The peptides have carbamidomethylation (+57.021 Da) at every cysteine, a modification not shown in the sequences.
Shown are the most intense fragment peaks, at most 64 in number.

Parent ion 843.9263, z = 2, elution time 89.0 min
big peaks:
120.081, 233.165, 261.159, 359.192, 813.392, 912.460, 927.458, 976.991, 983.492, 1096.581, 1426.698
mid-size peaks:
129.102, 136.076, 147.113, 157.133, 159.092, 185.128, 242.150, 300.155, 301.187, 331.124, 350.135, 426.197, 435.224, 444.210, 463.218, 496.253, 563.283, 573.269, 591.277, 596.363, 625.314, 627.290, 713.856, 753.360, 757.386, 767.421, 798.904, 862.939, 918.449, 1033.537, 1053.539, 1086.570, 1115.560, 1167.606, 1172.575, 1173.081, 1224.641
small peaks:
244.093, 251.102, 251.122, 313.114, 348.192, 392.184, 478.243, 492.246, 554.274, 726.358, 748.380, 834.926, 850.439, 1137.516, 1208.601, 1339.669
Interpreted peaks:
147.113 y1 +K
359.192 y3 +PD
496.253 y4 +H
627.290 y5 +M
726.358 y6 +V
813.392 y7 +S
912.460 y8 +V
983.492 y9 +A
1096.581 y10 +L
1224.641 y12 +GA
1339.669 y13 +D
1426.698 y14 +S
713.856 y14(2+)
261.159 b2 +LF
348.192 b3 +S
463.218 b4 +D
591.277 b6 +GA
129.102 y1-18
478.243 y4-18
573.269 b6-18
757.386 b8-18
233.165 a2
435.224 a4
563.283 a6
834.926 prec-18(2+)
157.133 internal-AL-28
185.128 internal-AL
242.150 internal-GAL
244.093 internal-DGA
331.124 internal-SDGA
350.135 internal-FSD
120.081 immonium F
What it could be:
#1 LFSDGALAVSVMHPDK, 99%
Modifications: none | Calculated monoisotopic mass: 1685.8447 Da | Error: -3.9 ppm | Protein match: Hypoxia up-regulated protein 1 (NEMVEDRAFT_v1g172038, A7SM46) | Protein positions: 74-89 | Protein's organism: Nematostella vectensis | Measured neutral mass: 1685.838 Da

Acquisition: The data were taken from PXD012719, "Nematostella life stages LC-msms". Species: Nematostella vectensis. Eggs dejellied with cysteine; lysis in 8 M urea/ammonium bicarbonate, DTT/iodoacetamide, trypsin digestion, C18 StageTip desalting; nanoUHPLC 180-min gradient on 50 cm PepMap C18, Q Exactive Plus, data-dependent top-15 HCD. The digestion used trypsin. Fragmentation method: HCD.